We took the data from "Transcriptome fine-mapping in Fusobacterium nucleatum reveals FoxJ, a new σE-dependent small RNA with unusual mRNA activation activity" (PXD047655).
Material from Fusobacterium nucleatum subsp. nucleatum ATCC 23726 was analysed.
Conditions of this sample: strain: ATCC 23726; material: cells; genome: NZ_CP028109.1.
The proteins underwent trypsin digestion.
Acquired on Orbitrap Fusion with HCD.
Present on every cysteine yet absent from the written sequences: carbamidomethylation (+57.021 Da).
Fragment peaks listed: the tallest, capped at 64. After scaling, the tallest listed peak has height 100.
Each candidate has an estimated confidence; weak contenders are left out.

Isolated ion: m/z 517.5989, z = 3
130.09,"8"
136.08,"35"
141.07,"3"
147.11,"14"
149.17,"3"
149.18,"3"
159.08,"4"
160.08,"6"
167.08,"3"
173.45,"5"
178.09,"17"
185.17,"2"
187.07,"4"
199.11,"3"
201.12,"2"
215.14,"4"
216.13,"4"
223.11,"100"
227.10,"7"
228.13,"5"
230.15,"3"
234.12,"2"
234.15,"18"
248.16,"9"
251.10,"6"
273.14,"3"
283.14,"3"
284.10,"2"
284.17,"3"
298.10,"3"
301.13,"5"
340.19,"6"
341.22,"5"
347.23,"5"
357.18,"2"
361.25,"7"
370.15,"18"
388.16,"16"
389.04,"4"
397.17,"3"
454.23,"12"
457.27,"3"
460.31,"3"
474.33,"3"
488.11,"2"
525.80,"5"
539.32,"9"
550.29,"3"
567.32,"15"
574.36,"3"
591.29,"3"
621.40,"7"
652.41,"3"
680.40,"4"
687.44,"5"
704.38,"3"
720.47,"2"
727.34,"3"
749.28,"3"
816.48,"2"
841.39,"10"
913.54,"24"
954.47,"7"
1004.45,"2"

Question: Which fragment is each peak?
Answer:
147.11 y(1)
234.15 y(2)
347.23 y(3)
460.31 y(4)
574.36 y(5)
687.44 y(6)
816.48 y(7)
913.54 y(8)
457.27 y(8)^2+
525.80 y(9)^2+
251.10 b(2)
130.09 y(1)-NH3
216.13 y(2)-H2O
223.11 a(2)
199.11 internal-PE-CO
201.12 internal-IS
227.10 internal-PE
228.13 internal-IN
273.14 internal-YH-CO
301.13 internal-YH
340.19 internal-PEI
341.22 internal-INL
357.18 internal-EIN
370.15 internal-SYH-H2O
388.16 internal-SYH
454.23 internal-PEIN
567.32 internal-PEINL
680.40 internal-PEINLI
136.08 imm. Y

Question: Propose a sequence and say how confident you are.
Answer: SYSYHPEINLISK (0.99)

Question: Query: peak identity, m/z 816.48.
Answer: The peak at m/z 816.48 is y(7): the last 7 residues (EINLISK), charge 1+.

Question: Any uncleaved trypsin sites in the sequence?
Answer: Missed sites: 0.

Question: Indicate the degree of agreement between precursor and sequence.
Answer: theoretical_mz=517.5998; error=-1.8 ppm.

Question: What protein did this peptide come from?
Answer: Glycerophosphodiester phosphodiesterase family protein (glpQ2, D5RDJ7), residues 183 to 195.